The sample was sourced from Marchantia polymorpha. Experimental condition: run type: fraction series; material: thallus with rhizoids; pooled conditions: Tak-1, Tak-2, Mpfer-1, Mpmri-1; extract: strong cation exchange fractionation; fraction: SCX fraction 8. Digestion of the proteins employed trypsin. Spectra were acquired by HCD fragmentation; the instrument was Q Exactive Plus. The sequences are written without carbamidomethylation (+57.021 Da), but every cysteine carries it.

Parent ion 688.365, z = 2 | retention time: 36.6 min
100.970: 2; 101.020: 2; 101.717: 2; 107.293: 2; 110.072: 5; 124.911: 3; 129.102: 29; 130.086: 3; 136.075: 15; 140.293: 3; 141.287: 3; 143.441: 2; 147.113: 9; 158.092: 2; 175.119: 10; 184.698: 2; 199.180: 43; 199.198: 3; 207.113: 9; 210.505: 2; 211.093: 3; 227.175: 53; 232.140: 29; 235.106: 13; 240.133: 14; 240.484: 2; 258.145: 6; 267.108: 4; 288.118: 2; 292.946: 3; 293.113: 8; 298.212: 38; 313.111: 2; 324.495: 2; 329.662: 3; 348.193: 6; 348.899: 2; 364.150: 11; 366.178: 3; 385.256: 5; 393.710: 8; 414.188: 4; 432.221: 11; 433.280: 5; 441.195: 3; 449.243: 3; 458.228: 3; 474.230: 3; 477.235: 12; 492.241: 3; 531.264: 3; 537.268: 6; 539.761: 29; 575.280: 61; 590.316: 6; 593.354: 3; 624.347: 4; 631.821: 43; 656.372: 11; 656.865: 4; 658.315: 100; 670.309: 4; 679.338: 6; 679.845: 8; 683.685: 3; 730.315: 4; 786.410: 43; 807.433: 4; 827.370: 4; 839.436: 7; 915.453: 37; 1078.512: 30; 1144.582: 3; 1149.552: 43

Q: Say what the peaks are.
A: 136.08 (imm. Y) | 158.09 (y1-NH3) | 175.12 (y1) | 199.18 (a2) | 207.11 (internal AY-CO) | 227.18 (b2) | 232.14 (y2) | 235.11 (internal AY) | 240.13 (internal EK-H2O) | 258.15 (internal EK) | 293.11 (internal YE) | 298.21 (b3) | 329.66 (y6²⁺) | 348.19 (internal LAY) | 364.15 (internal AYE) | 393.71 (y7²⁺) | 432.22 (y4) | 458.23 (y8²⁺) | 477.24 (internal LAYE) | 492.24 (internal AYEK) | 539.76 (y9²⁺) | 575.28 (y10²⁺) | 590.32 (b5) | 631.82 (y11²⁺) | 658.32 (y6) | 679.85 (parent-NH3²⁺) | 786.41 (y7) | 915.45 (y8) | 1078.51 (y9) | 1144.58 (b10) | 1149.55 (y10)

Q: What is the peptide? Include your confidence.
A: ILAYEKPEAEGR
Assignment confidence: confident, 99%